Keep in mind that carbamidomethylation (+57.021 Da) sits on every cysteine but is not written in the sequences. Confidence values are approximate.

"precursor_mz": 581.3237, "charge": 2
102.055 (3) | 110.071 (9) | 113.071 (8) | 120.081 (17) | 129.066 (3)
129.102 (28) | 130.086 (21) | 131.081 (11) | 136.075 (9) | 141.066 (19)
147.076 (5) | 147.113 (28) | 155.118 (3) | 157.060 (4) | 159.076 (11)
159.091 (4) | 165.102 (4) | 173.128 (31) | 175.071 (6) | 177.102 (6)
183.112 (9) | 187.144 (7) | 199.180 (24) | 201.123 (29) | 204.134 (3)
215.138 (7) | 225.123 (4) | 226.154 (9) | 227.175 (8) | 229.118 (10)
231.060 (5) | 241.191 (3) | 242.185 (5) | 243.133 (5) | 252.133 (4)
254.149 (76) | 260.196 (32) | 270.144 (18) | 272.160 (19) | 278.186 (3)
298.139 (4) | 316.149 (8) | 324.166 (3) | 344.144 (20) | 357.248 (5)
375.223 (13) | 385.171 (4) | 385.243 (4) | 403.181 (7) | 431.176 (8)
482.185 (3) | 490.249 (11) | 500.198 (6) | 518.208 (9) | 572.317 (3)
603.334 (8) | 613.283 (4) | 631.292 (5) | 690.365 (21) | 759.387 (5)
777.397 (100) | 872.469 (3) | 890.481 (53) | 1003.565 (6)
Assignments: y1-H2O at 129.102, y1-NH3 at 130.086, a2 at 131.081, b2-H2O at 141.066, int. SS-CO at 147.076, y1 at 147.113, int. SS-H2O at 157.060, b2 at 159.076, int. IS-CO at 173.128, int. SS at 175.071, int. IS-H2O at 183.112, int. TI-CO at 187.144, int. II-CO at 199.180, int. IS at 201.123, int. TI at 215.138, int. II at 227.175, int. LD at 229.118, int. DD at 231.060, y2-H2O at 242.185, b3-H2O at 254.149, y2 at 260.196, b3 at 272.160, int. SLD-H2O at 298.139, int. SLD at 316.149, int. LDD at 344.144, a4 at 357.248, y3 at 375.223, b4 at 385.243, int. SSLD at 403.181, int. SLDD at 431.176, y4 at 490.249, parent-H2O(2+) at 572.317, y5 at 603.334, y6 at 690.365, y7-H2O at 759.387, y7 at 777.397, y8-H2O at 872.469, y8 at 890.481, y9 at 1003.565
Hits:
- GTIISSLDDLK [0.99]
Elemental formula: C50H88N12O19
Theoretical neutral mass: 1160.6289 Da
Mass error: +3.4 ppm
Cleavages seen: 9 of 10
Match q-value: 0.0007
Protein match: Receptor expression-enhancing protein (Bm4457, A0A0K0JER4)
Position in protein: 26-36
Precursor neutral mass: 1160.633 Da

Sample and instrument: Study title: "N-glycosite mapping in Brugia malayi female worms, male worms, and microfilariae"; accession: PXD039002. Sample: Brugia malayi. Conditions of this sample: material: microfilariae; time: microfilariae; treatment: PNGase F deglycosylation in 18O water; extract: total tryptic peptides (no enrichment). Enzymatic digestion was performed using trypsin. Instrument: Q Exactive (fragmentation by HCD).